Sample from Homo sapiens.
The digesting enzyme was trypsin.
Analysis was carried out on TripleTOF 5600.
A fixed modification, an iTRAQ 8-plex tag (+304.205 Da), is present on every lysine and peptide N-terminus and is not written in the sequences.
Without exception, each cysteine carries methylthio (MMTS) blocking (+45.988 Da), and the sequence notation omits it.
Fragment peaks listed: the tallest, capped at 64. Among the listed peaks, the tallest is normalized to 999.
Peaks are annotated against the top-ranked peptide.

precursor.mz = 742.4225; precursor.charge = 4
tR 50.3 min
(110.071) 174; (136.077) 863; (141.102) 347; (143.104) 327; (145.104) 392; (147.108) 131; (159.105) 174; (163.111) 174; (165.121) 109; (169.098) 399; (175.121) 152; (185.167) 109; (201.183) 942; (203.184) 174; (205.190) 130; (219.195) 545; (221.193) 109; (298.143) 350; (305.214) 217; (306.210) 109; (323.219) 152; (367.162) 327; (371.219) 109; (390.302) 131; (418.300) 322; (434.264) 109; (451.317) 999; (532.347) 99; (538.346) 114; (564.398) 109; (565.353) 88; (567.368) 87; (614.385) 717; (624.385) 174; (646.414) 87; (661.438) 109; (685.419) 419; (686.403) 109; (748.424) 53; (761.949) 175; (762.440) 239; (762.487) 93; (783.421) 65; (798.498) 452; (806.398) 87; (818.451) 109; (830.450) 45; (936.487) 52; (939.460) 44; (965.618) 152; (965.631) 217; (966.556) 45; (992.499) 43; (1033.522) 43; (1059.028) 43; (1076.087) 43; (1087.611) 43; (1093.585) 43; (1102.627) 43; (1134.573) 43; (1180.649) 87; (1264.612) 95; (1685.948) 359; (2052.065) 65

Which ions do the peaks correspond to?
451.317: y1, 614.385: y2, 685.419: y3, 798.498: y4, 1059.028: y16²⁺, 418.300: b1, 965.618: b3, 567.368: b5²⁺, 624.385: b6²⁺, 761.949: b8²⁺, 1685.948: b9, 2052.065: b13-H2O, 1076.087: b14-H2O²⁺, 390.302: a1, 136.077: imm Y, 305.214: intact tag

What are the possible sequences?
* LKDPANFQYPAESVLAYK, probability 0.99

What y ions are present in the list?
y1, y2, y3, y4 and y16.

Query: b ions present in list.
b1, b3, b5, b6, b8 and b9.

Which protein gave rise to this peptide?
NAD(P)H dehydrogenase [quinone] 1 (NQO1, P15559), residues 60 to 77.

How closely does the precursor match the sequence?
A theoretical m/z of 742.4243 puts the error at -2.4 ppm.